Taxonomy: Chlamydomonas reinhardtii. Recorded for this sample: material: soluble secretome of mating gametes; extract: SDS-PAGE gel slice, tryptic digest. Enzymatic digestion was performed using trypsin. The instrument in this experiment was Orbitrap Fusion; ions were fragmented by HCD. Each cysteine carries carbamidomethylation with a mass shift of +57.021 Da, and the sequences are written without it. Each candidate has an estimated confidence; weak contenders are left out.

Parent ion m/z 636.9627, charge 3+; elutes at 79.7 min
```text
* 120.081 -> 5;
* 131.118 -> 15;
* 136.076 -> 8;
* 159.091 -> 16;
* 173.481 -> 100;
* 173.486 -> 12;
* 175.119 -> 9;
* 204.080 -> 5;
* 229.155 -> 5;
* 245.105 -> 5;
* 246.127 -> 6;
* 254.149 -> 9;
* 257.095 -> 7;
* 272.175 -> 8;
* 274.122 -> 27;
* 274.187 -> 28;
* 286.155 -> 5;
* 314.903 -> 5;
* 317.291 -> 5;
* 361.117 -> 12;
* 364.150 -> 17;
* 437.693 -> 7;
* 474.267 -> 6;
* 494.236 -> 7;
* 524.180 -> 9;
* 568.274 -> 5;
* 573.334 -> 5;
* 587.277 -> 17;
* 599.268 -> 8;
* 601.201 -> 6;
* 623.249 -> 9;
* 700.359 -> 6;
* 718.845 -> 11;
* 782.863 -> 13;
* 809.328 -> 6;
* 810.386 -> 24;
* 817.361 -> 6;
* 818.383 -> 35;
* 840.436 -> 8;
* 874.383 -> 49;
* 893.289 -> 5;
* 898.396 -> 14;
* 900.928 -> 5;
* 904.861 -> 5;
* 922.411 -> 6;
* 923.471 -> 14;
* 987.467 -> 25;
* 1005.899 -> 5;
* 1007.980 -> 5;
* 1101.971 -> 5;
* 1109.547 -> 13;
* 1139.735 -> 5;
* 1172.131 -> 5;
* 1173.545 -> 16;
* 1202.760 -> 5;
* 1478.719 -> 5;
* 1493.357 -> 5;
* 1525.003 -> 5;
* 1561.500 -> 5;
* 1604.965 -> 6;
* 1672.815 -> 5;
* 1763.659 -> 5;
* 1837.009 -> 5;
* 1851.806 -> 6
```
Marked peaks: y1+ +R at 175.119 | y2+ +V at 274.187 | y7+ at 817.361 | y8+ +G at 874.383 | y8++ at 437.693 | y9+ +I at 987.467 | y9++ at 494.236 | y10+ +W at 1173.545 | y10++ at 587.277 | y13++ +EYV at 782.863 | y14++ +A at 818.383 | y15++ +C at 898.396 | y15+++ at 599.268 | b2+ +IC at 274.122 | b7+ at 922.411 | y8-CH4SO+ at 810.386 | y9-CH4SO+ at 923.471 | y10-CH4SO+ at 1109.547 | a2+ at 246.127 | internal-CAE at 361.117 | internal-AEY at 364.150 | internal-CAEY at 524.180 | immonium Y at 136.076 | immonium W at 159.091
Likeliest peptide: ICAEYVWIGGSM[Oxidation]HDVR 99%
Formula: C83H125N23O25S2; Explained intensity: 53%